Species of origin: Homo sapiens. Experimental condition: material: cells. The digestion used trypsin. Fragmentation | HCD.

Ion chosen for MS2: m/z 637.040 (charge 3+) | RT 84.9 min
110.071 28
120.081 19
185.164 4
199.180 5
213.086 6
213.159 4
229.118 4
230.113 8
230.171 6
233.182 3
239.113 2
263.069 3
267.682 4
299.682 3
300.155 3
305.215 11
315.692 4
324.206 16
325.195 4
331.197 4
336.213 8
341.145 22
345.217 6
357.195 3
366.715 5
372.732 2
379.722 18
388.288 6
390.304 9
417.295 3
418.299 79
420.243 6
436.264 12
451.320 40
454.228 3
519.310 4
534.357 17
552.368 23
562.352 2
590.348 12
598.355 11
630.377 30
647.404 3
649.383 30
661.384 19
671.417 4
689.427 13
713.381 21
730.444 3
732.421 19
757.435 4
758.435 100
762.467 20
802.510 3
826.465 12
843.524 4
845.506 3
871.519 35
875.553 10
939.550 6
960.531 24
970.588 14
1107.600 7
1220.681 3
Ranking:
1. [+304.2071]-DVAAALDFLHTK[+304.2071] - 99%
PTMs: a TMTpro tag on the N-terminus and a TMTpro tag on K12
Chemical formula: C75[13C]14H143N17[15N]4O24
Matched intensity: 34%
Protein match: MAP kinase-interacting serine/threonine-protein kinase 1 (MKNK1, Q9BUB5)
Species: Homo sapiens
Precursor neutral mass: 1908.098 Da
Residues the ladder does not order: none
Marked peaks:
immonium H 110.071
immonium F 120.081
y2-H2O^2 267.682
int. ALD 300.155
tag ion 305.215
y3-H2O^2 336.213
y3^2 345.217
b1 420.243
y1 451.320
b2 519.310
y2-H2O 534.357
y2 552.368
a3 562.352
b3 590.348
b4 661.384
y3-H2O 671.417
y3 689.427
b5 732.421
y4 802.510
b6 845.506
b7 960.531
b8 1107.600
b9 1220.681
Further peaks fit a co-eluting peptide: [+304.2071]-IPDQLVILDM[+15.9949]K[+304.2071] (3+), giving y2 598.355, b3 630.377, y3 713.381, b4 758.435, y4 826.465, b5 871.519, y5 939.550, b6 970.588